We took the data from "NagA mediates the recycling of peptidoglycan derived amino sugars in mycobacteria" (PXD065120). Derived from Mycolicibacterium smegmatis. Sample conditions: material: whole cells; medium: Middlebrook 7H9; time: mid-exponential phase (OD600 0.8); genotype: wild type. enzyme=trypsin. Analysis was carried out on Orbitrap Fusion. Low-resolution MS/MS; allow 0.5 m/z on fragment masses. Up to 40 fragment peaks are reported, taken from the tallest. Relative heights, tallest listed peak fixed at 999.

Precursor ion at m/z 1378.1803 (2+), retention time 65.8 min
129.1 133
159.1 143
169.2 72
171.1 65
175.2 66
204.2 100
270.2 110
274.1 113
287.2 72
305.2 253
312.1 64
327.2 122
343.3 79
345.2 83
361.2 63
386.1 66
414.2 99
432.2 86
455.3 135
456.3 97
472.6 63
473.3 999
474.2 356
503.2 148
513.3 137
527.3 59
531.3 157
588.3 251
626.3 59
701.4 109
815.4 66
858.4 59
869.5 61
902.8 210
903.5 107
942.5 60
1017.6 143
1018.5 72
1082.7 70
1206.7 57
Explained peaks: 204.2: y2 +GK | 305.2: y3 +T | 473.3: y5 +PA | 588.3: y6 +D | 701.4: y7 +I | 942.5: y9 +QI | 171.1: b2 +VA | 345.2: b4 +SS | 531.3: b5 +W | 815.4: b8 +ING | 129.1: y1-H2O | 287.2: y3-H2O | 455.3: y5-H2O | 327.2: b4-H2O | 513.3: b5-H2O | 626.3: b6-H2O | 869.5: b9-NH3 | 503.2: a5 | 858.4: a9 | 159.1: imm. W | 474.2: y5 iso1
Top candidate: VASSWINGASVETSGETHQIIDPATGK
Estimated confidence: 0.90
Modifications: none
Molecular formula: C118H187N33O43
Calculated mass: 2754.3461 Da
Error: -0.0 ppm
Matched intensity: 68%
Bond coverage: 10 of 26
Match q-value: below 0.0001